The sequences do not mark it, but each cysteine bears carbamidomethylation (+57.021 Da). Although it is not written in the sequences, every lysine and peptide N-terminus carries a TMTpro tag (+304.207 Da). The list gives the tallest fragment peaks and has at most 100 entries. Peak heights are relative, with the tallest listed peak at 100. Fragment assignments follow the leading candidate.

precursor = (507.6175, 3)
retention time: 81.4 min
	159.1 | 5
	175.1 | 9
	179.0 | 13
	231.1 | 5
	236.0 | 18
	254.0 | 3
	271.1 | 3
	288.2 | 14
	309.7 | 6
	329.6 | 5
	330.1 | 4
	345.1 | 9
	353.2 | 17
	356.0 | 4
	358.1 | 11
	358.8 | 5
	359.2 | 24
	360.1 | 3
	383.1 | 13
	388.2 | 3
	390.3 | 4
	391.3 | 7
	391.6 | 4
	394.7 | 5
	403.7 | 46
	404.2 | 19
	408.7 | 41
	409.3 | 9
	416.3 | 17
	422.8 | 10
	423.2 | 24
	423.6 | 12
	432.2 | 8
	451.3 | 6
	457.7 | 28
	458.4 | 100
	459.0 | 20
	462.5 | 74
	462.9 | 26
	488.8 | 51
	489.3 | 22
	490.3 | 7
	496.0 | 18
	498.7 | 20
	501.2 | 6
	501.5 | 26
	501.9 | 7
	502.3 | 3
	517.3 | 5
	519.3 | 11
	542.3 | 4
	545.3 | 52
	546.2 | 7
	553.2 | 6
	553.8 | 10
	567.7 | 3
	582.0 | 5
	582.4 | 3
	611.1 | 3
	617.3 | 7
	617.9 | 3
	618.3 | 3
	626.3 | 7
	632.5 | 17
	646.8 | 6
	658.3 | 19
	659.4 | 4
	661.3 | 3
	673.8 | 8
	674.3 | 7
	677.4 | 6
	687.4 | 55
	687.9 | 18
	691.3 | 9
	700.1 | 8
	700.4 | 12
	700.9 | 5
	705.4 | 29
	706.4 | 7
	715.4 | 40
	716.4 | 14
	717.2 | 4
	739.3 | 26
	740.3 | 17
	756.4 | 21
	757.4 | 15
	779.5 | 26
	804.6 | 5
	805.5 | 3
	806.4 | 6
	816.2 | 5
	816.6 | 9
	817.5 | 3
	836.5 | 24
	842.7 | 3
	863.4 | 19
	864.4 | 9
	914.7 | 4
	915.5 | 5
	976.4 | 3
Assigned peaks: y1 +R 175.1 | y2 +L 288.2 | y3 +Q 416.3 | y4 +E 545.3 | y5 +I 658.3 | y6 +G 715.4 | y6(2+) 358.1 | y7(2+) +T 408.7 | b2 +DV 519.3 | b3 +W 705.4 | b4 +T 806.4 | b4(2+) 403.7 | b5 +G 863.4 | b5(2+) 432.2 | b6 +I 976.4 | b6(2+) 488.8 | b7(2+) +E 553.8 | b8(2+) +Q 617.3 | b3-H2O 687.4 | b5-H2O(2+) 423.2 | a3 677.4 | imm W 159.1 | y4 13C 546.2 | y5 13C 659.4 | b3 13C 706.4 | y6 13C 716.4 | b5 13C 864.4
Suggested sequence: DVWTGIEQLR
Match confidence: 0.99
Close rivals: none close
Mods: only the fixed ones; Formula: C62[13C]7H110N16[15N]2O20; Theoretical neutral mass: 1519.8319 Da; Precursor error: -0.8 ppm; Intensity explained: 37%; Neutral mass: 1519.831 Da; Order not fixed by the main ion series: D1-V2

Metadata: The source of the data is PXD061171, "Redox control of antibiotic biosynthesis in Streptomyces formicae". Biological source: Streptomyces formicae. The sample: material: whole-cell biomass; medium: SFM agar; time: 5 days growth. The proteins had been digested by trypsin. Mass spectrometer: Orbitrap Eclipse. Fragmentation method: CID. Fragments were measured at unit resolution, so match them within 0.5 m/z.